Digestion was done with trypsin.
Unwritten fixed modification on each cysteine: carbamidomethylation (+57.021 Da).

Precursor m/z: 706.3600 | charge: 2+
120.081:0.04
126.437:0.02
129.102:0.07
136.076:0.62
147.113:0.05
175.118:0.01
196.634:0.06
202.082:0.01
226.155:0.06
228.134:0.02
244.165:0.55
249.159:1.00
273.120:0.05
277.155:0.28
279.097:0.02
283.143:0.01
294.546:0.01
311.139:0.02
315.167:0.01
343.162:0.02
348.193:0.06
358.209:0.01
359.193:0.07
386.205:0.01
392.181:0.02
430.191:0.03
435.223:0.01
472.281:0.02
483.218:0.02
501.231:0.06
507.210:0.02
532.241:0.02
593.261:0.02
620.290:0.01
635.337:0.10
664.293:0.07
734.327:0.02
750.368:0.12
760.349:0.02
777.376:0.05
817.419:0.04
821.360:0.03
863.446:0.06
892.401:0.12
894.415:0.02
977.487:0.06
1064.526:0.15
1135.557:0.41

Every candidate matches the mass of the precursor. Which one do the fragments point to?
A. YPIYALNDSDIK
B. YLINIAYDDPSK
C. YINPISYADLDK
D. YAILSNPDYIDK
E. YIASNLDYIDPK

Answer: E
Matched b and y ions by option: 1 for A, 3 for B, 3 for C, 4 for D and 14 for E.

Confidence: 99%
Ions assigned: 147.113 y1; 244.165 y2; 359.193 y3; 472.281 y4; 635.337 y5; 750.368 y6; 863.446 y7; 977.487 y8; 1064.526 y9; 1135.557 y10; 277.155 b2; 348.193 b3; 435.223 b4; 777.376 b7; 129.102 y1-H2O; 226.155 y2-H2O; 532.241 b5-NH3; 760.349 b7-NH3; 249.159 a2; 202.082 int(SN); 228.134 int(NL); 273.120 int(ASN); 279.097 int(DY); 315.167 int(SNL); 343.162 int(NLD); 386.205 int(IASN); 392.181 int(LDY); 430.191 int(SNLD); 507.210 int(DYID); 136.076 immonium Y